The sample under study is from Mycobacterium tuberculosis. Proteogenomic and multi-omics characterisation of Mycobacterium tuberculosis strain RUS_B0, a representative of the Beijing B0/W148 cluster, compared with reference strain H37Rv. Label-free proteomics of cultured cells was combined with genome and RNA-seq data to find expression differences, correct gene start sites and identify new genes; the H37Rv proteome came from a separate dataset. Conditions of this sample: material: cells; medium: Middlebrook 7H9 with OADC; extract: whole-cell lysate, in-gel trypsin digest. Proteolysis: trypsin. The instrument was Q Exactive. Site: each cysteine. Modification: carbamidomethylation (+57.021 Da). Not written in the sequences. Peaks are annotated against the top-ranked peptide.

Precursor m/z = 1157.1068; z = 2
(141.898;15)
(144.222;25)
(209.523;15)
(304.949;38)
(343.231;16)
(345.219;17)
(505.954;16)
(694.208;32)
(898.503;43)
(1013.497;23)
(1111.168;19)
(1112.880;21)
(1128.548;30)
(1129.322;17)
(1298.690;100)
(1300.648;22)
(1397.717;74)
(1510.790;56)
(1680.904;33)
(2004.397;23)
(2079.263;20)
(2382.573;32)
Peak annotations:
345.219 y3
898.503 y9
1128.548 y11
1397.717 y14
1510.790 y15
1680.904 y17
1300.648 b14
Proposed peptide: SSGNSSLGIIVGIDDSPAAQVAVR (strong)
PTMs: none
Formula: C97H165N29O36
Precursor error: +0.8 ppm
Intensity explained: 40%
Protein match: Universal stress protein Rv2623 (Rv2623, P9WFD7)
Organism: Mycobacterium tuberculosis
Measured neutral mass: 2312.199 Da